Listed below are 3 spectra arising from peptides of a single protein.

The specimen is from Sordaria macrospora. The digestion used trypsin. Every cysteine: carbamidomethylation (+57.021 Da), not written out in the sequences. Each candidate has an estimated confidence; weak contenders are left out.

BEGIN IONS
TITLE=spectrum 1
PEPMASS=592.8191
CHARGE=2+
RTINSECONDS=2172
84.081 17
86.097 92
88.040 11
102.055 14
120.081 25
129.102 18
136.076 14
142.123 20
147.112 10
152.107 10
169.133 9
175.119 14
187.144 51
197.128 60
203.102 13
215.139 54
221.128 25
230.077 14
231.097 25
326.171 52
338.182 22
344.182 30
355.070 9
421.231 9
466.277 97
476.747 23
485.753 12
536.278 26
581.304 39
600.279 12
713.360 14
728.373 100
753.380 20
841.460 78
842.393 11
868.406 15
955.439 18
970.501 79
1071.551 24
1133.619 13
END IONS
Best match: LTELFDYRK
P(correct): 99%
Fragment ions: 84.081 is imm(K-NH3) | 86.097 is imm(L/I) | 88.040 is imm(D) | 102.055 is imm(E) | 120.081 is imm(F) | 129.102 is y(1)-H2O | 136.076 is imm(Y) | 147.112 is y(1) | 187.144 is a(2) | 197.128 is b(2)-H2O | 203.102 is TE-CO internal | 215.139 is b(2) | 231.097 is TE internal | 326.171 is b(3)-H2O | 344.182 is b(3) | 421.231 is y(6)(2+) | 466.277 is y(3) | 476.747 is y(7)-H2O(2+) | 485.753 is y(7)(2+) | 536.278 is y(8)(2+) | 581.304 is y(4) | 728.373 is y(5) | 841.460 is y(6) | 970.501 is y(7) | 1071.551 is y(8)

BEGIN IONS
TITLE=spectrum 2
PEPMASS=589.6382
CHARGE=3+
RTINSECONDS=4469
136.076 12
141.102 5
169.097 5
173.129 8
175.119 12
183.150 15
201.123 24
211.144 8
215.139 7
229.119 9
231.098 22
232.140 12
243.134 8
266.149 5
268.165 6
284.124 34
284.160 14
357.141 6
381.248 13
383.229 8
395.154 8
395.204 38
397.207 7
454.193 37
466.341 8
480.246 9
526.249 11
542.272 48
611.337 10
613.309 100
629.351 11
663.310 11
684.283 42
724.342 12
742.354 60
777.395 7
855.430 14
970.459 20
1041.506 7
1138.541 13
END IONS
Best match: LSTVVEPADLEAFYGR
P(correct): 99%
Fragment ions: 136.076 is imm(Y) | 141.102 is PA-CO internal | 169.097 is PA internal | 173.129 is a(2) | 175.119 is y(1) | 201.123 is b(2) | 215.139 is LE-CO internal | 229.119 is VE internal | 232.140 is y(2) | 243.134 is LE internal | 284.124 is PAD internal | 284.160 is b(3)-H2O | 383.229 is b(4)-H2O | 395.204 is y(3) | 397.207 is VEPA internal | 526.249 is PADLE internal | 542.272 is y(4) | 611.337 is b(6)-H2O | 613.309 is y(5) | 629.351 is b(6) | 724.342 is y(6)-H2O | 742.354 is y(6) | 855.430 is y(7) | 970.459 is y(8) | 1041.506 is y(9)

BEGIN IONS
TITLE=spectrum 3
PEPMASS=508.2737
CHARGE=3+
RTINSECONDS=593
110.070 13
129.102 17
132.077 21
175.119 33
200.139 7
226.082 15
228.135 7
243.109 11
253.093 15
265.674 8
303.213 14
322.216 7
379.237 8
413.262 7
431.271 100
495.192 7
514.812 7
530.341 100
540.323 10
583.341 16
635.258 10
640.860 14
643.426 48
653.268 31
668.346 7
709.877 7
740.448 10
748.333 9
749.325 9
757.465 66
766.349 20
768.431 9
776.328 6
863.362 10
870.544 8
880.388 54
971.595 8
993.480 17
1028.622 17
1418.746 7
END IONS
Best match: NQDHGTINLVQKR
P(correct): 99%
Fragment ions: 110.070 is imm(H) | 175.119 is y(1) | 200.139 is IN-CO internal | 226.082 is b(2)-NH3 | 228.135 is IN internal | 243.109 is b(2) | 253.093 is DH internal | 265.674 is y(4)(2+) | 303.213 is y(2) | 322.216 is y(5)(2+) | 379.237 is y(6)(2+) | 413.262 is y(3)-H2O | 431.271 is y(3) | 495.192 is b(4) | 514.812 is y(9)(2+) | 530.341 is y(4) | 583.341 is y(10)(2+) | 635.258 is b(6)-H2O | 640.860 is y(11)(2+) | 643.426 is y(5) | 653.268 is b(6) | 740.448 is y(6)-NH3 | 748.333 is b(7)-H2O | 749.325 is b(7)-NH3 | 757.465 is y(6) | 766.349 is b(7) | 863.362 is b(8)-NH3 | 870.544 is y(7) | 880.388 is b(8) | 971.595 is y(8) | 993.480 is b(9) | 1028.622 is y(9)

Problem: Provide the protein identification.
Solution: Signal recognition particle subunit SRP14 (SMACR_08295, A0A8S8ZR75).

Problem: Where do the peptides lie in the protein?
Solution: LTELFDYRK (13-21), NQDHGTINLVQKR (22-34), LSTVVEPADLEAFYGR (79-94).

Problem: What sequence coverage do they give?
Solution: A total of 38 of 137 residues (28%).